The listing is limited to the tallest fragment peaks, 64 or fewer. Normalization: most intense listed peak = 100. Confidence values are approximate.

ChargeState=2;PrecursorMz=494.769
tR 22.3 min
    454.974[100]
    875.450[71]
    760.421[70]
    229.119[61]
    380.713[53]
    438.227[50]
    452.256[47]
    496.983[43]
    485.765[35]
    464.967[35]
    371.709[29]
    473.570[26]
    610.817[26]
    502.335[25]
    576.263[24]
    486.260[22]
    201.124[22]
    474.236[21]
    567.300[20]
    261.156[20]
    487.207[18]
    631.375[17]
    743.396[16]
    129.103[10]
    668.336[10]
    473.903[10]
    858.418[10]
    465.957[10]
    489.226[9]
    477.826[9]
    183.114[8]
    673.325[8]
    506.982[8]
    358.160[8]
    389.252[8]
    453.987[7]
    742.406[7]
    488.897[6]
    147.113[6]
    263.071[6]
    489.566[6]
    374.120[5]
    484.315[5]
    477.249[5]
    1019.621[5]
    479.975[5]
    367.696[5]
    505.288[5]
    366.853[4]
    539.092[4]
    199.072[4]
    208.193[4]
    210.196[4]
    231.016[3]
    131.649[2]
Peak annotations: y1+ at 147.113, y2+ at 261.156, y3+ at 389.252, y4+ at 502.335, y5+ at 631.375, y6+ at 760.421, y6++ at 380.713, y7+ at 875.450, y7++ at 438.227, b2+ at 229.119, b3+ at 358.160, b4+ at 487.207, y1-H2O+ at 129.103, y6-H2O+ at 742.406, y6-NH3+ at 743.396, y6-H2O++ at 371.709, y7-NH3+ at 858.418, a2+ at 201.124, precursor-H2O++ at 485.765, precursor-NH3++ at 486.260, int(DEE) at 374.120
Likeliest peptide: LDEELKNK
Probability correct: 99%
PTMs: none
Chemical formula: C42H73N11O16
Calculated mass: 987.5237 Da
Cleavages seen: 7 of 7
From protein: Ubiquitin carboxyl-terminal hydrolase 16 (USP16, Q9Y5T5)
Residues: 334-341
Protein's organism: Homo sapiens

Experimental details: Derived from Homo sapiens. Cleavage enzyme: trypsin. Which fragmentation method? HCD.